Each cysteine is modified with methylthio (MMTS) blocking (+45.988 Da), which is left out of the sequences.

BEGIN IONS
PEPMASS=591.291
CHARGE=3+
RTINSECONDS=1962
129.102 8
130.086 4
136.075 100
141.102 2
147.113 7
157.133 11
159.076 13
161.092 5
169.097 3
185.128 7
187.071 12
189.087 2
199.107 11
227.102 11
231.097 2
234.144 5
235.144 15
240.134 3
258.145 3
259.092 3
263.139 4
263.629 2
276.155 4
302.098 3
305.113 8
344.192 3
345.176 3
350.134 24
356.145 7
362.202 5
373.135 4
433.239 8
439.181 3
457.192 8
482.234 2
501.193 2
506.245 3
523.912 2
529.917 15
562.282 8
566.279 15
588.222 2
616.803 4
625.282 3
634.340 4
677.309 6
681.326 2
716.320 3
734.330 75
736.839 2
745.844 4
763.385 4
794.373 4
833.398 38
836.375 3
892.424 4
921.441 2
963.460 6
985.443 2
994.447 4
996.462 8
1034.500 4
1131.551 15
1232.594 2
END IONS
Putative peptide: IAPEETPAAEEKTEEK
How sure: secure
Also possible: none close
Elemental formula: C75H122N18O31; Explained intensity: 24%; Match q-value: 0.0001; Protein: Uncharacterized protein (AXG93_3751s1060, A0A176W0X1); Measured neutral mass: 1770.851 Da; Order not fixed by the main ion series: I1-A2, T13-E14
Peak labels: 129.102: y1-H2O, 130.086: y1-NH3, 147.113: y1, 157.133: a2, 185.128: b2, 258.145: y2-H2O, 276.155: y2, 482.234: y8(2+), 506.245: y4, 529.917: y14(3+), 566.279: y10(2+), 616.803: y11(2+), 634.340: y5, 681.326: y12(2+), 736.839: y13-H2O(2+), 745.844: y13(2+), 763.385: y6, 794.373: y14(2+), 892.424: y7, 963.460: y8, 1034.500: y9, 1131.551: y10, 1232.594: y11
Further peaks fit a co-eluting peptide: DAYVGDEAQSK, 2+, precursor 591.77. Ions: 187.071: b2, 234.144: y2, 350.134: b3, 362.202: y3, 433.239: y4, 562.282: y5, 677.309: y6, 734.330: y7, 833.398: y8, 996.462: y9

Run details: Sample organism: Marchantia polymorpha. Proteolytic enzyme: trypsin. MS/MS on Orbitrap Exploris 480, fragmentation by HCD.